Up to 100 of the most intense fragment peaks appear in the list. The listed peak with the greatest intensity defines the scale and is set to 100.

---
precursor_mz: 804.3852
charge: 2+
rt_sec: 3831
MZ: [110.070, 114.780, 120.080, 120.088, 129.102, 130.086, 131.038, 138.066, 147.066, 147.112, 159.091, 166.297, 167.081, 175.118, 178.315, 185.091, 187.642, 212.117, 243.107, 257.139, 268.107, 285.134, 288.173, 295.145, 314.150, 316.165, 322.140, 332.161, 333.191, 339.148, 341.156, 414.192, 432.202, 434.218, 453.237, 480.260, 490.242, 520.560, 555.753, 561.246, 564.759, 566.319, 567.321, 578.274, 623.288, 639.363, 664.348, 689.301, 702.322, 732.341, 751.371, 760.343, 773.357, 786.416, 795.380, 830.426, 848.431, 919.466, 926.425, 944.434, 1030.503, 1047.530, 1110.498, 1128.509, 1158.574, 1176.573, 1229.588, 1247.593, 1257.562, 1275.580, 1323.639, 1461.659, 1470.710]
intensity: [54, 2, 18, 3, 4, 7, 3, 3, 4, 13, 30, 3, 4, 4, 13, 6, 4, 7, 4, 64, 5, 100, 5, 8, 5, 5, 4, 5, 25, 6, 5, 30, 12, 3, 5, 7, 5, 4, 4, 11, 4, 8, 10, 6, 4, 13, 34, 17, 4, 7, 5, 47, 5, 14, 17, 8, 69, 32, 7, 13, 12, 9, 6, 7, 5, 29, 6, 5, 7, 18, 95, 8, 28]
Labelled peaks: 110.070 = imm. H, 120.080 = imm. F, 129.102 = y1-H2O, 130.086 = y1-NH3, 147.112 = y1, 159.091 = imm. W, 167.081 = PS-H2O internal, 185.091 = PS internal, 257.139 = a2, 285.134 = b2, 295.145 = FF internal, 314.150 = PSF-H2O internal, 316.165 = y2-NH3, 332.161 = PSF internal, 333.191 = y2, 414.192 = b3-H2O, 432.202 = b3, 480.260 = y3, 555.753 = b10-H2O++, 561.246 = b4, 564.759 = b10++, 664.348 = y5, 689.301 = b5, 702.322 = PSPSFW internal, 732.341 = a6, 751.371 = y6, 760.343 = b6, 795.380 = precursor-H2O++, 830.426 = y7-H2O, 848.431 = y7, 919.466 = y8, 926.425 = b8-H2O, 944.434 = b8, 1030.503 = y9-NH3, 1047.530 = y9, 1110.498 = b10-H2O, 1128.509 = b10, 1158.574 = y10-H2O, 1176.573 = y10, 1247.593 = a11, 1257.562 = b11-H2O, 1275.580 = b11, 1323.639 = y11, 1461.659 = b12, 1470.710 = y12
First choice: HFFQ(deam)QAPSPSFWK (99%)
Mods: deamidation on Q4 | Molecular formula: C79H102N18O19 | Calculated monoisotopic mass: 1606.7569 Da | Mass error: -0.6 ppm | Bond coverage: 11 of 12

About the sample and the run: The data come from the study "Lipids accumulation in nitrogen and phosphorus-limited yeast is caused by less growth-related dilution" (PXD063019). The study covers Yarrowia lipolytica and Rhodotorula toruloides. Sample details: strain: IFO0880; material: cells; method: label-free data-dependent acquisition, Orbitrap Fusion Lumos. The peptides come from proteins digested with trypsin. Method used for fragmentation: HCD.